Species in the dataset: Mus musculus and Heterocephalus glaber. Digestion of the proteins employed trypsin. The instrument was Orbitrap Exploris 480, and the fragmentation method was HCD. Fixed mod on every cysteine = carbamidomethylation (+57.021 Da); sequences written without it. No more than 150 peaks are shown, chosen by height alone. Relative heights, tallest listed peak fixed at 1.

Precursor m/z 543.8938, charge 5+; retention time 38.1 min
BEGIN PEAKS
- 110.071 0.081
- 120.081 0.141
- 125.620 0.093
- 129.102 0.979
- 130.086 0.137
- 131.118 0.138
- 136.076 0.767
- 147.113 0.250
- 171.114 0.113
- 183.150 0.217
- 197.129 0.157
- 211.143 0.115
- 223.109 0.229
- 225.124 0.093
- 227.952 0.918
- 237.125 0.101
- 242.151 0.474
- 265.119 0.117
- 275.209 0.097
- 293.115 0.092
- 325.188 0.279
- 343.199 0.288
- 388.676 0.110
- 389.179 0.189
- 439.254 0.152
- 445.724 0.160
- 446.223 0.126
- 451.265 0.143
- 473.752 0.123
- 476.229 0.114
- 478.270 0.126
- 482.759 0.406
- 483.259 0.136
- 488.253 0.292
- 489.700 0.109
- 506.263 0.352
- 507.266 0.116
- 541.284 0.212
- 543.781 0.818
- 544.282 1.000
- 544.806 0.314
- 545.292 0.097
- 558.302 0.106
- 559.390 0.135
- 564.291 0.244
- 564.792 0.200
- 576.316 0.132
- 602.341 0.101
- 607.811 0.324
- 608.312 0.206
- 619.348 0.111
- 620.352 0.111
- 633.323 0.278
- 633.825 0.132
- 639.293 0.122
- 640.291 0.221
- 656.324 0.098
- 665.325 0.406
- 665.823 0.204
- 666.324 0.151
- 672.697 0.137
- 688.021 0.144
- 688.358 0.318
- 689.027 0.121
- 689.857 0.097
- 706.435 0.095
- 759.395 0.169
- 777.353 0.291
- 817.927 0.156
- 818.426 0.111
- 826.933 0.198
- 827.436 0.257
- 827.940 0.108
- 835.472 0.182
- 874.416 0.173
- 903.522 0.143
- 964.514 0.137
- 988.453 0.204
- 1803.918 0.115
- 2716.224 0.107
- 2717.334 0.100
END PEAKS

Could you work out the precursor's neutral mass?
(m/z − 1.00728) × 5 = 2714.433 Da.

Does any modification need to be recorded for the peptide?
Yes, this peptide carries oxidation on M18.

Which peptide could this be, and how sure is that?
* IQTYLQSTKPIIDSYEEM[Oxidation]GKVKK (prob. 99%)

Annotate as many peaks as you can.
129.102 (y1-H2O+), 130.086 (y1-NH3+), 136.076 (immonium Y), 147.113 (y1+), 183.150 (PI-CO internal), 211.143 (PI internal), 225.124 (b2-NH3+), 237.125 (TY-CO internal), 242.151 (b2+), 265.119 (TY internal), 275.209 (y2+), 293.115 (YE internal), 325.188 (b3-H2O+), 343.199 (b3+), 439.254 (PIID internal), 473.752 (y8-H2O++), 478.270 (a4+), 482.759 (y8++), 483.259 (y8++ isotope), 488.253 (b4-H2O+), 506.263 (b4+), 507.266 (b4+ isotope), 559.390 (y5+), 564.291 (y9++), 564.792 (y9++ isotope), 607.811 (y10++), 608.312 (y10++ isotope), 619.348 (b5+), 633.323 (y11-CH4SO++), 633.825 (y11-CH4SO++ isotope), 656.324 (y11-H2O++), 665.325 (y11++), 665.823 (y11++ isotope), 666.324 (y11++ 2nd isotope), 706.435 (y6+), 817.927 (y14-H2O++), 818.426 (y14-H2O++ isotope), 826.933 (y14++), 827.436 (y14++ isotope), 827.940 (y14++ 2nd isotope), 835.472 (y7+), 964.514 (y8+)

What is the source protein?
UMP-CMP kinase (Cmpk1, A0AAX6QA06, Heterocephalus glaber), residues 183 to 205; the same sequence is also encoded elsewhere (other genes: 1).

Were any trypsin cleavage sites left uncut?
2, namely after K20 and K22.

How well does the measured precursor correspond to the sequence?
The deviation from the calculated m/z of 543.8913 is +4.6 ppm.

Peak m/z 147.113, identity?
mz=147.113; ion=y1+; description=the last residue (K), charge 1+